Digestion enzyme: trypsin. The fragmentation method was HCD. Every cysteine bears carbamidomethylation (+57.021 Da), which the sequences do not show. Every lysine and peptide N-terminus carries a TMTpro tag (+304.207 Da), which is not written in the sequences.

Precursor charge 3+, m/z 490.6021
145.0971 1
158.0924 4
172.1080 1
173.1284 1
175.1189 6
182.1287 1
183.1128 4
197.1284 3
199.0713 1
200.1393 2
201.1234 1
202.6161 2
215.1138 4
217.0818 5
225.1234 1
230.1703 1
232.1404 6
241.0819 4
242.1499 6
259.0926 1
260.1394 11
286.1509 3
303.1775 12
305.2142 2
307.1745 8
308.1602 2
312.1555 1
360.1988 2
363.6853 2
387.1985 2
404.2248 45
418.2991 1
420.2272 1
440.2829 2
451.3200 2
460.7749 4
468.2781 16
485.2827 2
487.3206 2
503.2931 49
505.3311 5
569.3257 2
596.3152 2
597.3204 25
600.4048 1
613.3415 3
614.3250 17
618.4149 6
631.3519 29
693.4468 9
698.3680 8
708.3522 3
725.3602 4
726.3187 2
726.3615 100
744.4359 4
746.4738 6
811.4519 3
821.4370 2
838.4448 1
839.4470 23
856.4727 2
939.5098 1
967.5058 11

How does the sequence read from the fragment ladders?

Given a precursor m/z of 490.6021 and a charge of 3+, the neutral mass equals 1468.784 Da.

The y ladder begins at 19.018 (water plus a proton) and is read from the C-terminus:
y1 175.1189: +156.1011 = R
y2 232.1404: +57.0215 = G
y3 303.1775: +71.0371 = A
y4 404.2248: +101.0473 = T
y5 503.2931: +99.0683 = V
y6 631.3519: +128.0588 = Q
y7 744.4359: +113.0840 = L/I
How far from the last y ion to MH+? 725.36 = a gap, left open

In the b series, reading runs from the N-terminus and begins at a proton (1.007):
b1 468.2781: +467.2708 = Y with the terminal +304.21
b2 597.3204: +129.0423 = E
b3 726.3615: +129.0411 = E
b4 839.4470: +113.0855 = L/I
b5 967.5058: +128.0588 = Q

The spectrum is assigned to YEELQVTAGR, calculated mass 1468.785 Da. Note that the steps do not separate L from I.

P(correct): 99%
Peak assignments: {"158.0924": "y(1)-17", "173.1284": "VT-28 internal", "175.1189": "y(1)", "183.1128": "VT-18 internal", "201.1234": "VT internal", "202.6161": "y(4)^2", "215.1138": "y(2)-17", "232.1404": "y(2)", "241.0819": "EE-18 internal", "242.1499": "LQ internal", "259.0926": "EE internal", "286.1509": "y(3)-17", "303.1775": "y(3)", "305.2142": "tag ion", "307.1745": "y(6)-18^2", "387.1985": "y(4)-17", "404.2248": "y(4)", "440.2829": "a(1)", "468.2781": "b(1)", "485.2827": "y(5)-18", "503.2931": "y(5)", "569.3257": "a(2)", "597.3204": "b(2)", "613.3415": "y(6)-18", "614.3250": "y(6)-17", "631.3519": "y(6)", "698.3680": "a(3)", "708.3522": "b(3)-18", "726.3615": "b(3)", "744.4359": "y(7)", "811.4519": "a(4)", "821.4370": "b(4)-18", "839.4470": "b(4)", "939.5098": "a(5)", "967.5058": "b(5)"}